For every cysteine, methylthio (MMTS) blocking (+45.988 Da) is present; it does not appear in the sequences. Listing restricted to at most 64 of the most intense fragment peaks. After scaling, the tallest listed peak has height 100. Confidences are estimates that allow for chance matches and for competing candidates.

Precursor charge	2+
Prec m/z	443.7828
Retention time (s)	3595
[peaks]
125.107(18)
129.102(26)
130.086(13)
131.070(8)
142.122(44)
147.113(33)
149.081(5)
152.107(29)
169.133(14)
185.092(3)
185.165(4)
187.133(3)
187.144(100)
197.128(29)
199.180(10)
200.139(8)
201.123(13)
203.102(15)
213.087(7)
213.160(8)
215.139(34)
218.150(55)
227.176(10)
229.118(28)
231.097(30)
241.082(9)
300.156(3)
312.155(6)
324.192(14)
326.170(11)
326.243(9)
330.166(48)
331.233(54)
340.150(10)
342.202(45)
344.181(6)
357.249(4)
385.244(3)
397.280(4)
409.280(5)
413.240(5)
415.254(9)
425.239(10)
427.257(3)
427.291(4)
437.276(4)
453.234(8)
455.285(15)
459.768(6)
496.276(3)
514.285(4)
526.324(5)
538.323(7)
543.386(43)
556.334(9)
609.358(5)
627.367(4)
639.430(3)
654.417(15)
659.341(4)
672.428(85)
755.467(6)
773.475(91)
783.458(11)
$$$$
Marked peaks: y1-H2O 129.102 | y1-NH3 130.086 | y1 147.113 | int. VL-CO 185.165 | a2 187.144 | b2-H2O 197.128 | int. LL-CO 199.180 | y2-H2O 200.139 | y2-NH3 201.123 | int. TE-CO 203.102 | int. TE-H2O 213.087 | int. VL 213.160 | b2 215.139 | y2 218.150 | int. LL 227.176 | int. EV 229.118 | int. TE 231.097 | int. TEV-H2O 312.155 | int. EVL-H2O 324.192 | b3-H2O 326.170 | int. VLL 326.243 | int. TEV 330.166 | y3 331.233 | int. EVL 342.202 | b3 344.181 | int. VLLA 397.280 | b4-H2O 425.239 | y4-NH3 427.291 | int. EVLL 455.285 | b5-H2O 538.323 | y5 543.386 | b5 556.334 | y6-H2O 654.417 | y6 672.428 | y7-H2O 755.467 | y7 773.475
Best candidate: LTEVLLAK
Estimated probability: 99%
Mods: none | Formula: C41H75N9O12 | Precursor mass error: -2.8 ppm | Intensity explained: 80% | Cleavages seen: 6 of 7 | Stretches of unproven order: V4-L5

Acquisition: Organism of origin: Marchantia polymorpha. The proteins had been digested by trypsin. Which instrument and fragmentation? Orbitrap Exploris 480 and HCD.